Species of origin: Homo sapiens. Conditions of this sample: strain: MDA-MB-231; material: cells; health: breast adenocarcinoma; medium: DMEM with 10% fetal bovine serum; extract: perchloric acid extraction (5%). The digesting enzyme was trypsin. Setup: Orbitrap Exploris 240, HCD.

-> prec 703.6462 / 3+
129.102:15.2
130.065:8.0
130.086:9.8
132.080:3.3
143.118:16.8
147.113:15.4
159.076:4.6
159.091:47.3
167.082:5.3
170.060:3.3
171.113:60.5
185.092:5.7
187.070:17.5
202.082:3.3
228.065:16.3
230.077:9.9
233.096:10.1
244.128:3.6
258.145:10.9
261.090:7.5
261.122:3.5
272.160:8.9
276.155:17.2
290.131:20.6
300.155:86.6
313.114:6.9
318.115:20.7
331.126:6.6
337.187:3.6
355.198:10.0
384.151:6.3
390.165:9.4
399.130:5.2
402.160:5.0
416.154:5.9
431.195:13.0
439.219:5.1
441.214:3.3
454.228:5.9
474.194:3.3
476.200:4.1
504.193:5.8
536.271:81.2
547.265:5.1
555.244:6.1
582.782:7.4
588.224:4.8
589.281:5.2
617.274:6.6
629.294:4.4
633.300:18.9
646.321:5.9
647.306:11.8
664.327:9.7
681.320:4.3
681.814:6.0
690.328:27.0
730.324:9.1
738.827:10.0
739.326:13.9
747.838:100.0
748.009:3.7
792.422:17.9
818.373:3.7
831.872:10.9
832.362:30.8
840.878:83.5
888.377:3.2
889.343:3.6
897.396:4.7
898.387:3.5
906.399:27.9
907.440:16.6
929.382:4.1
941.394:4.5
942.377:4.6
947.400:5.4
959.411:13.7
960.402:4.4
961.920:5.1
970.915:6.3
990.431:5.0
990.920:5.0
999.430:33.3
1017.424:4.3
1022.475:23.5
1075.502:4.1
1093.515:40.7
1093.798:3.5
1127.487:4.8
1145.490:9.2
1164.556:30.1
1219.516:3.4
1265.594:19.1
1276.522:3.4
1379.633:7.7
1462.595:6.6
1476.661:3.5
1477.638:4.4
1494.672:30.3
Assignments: 147.113 [y1 +K] | 276.155 [y2 +E] | 439.219 [y3 +Y] | 536.271 [y4 +P] | 664.327 [y5 +Q] | 792.422 [y6 +K] | 907.440 [y7 +D] | 454.228 [y7^2] | 1022.475 [y8 +D] | 1093.515 [y9 +A] | 547.265 [y9^2] | 1164.556 [y10 +A] | 582.782 [y10^2] | 1265.594 [y11 +T] | 633.300 [y11^2] | 1379.633 [y12 +N] | 690.328 [y12^2] | 1476.661 [y13 +N[Ammonia-loss]] | 738.827 [y13^2] | 831.872 [y14^2 +W] | 171.113 [b2 +LG] | 300.155 [b3 +E] | 129.102 [y1-H2O] | 130.086 [y1-NH3] | 258.145 [y2-H2O] | 646.321 [y5-H2O] | 647.306 [y5-NH3] | 1075.502 [y9-H2O] | 681.320 [y12-H2O^2] | 681.814 [y12-NH3^2] | 730.324 [y13-NH3^2] | 143.118 [a2] | 272.160 [a3] | 159.076 [internal GE-CO] | 187.070 [internal GE] | 244.128 [internal DK] | 261.122 [internal PY] | 313.114 [internal N[Ammonia-loss]NT] | 384.151 [internal N[Ammonia-loss]NTA] | 390.165 [internal PYE] | 159.091 [immonium W] | 739.326 [y13^2 iso1]
Hits:
  LGEM[Oxidation]WN[Ammonia-loss]NTAADDKQPYEK (confidence 60%)
  LGEM[Oxidation]WNN[Ammonia-loss]TAADDKQPYEK (confidence 10%)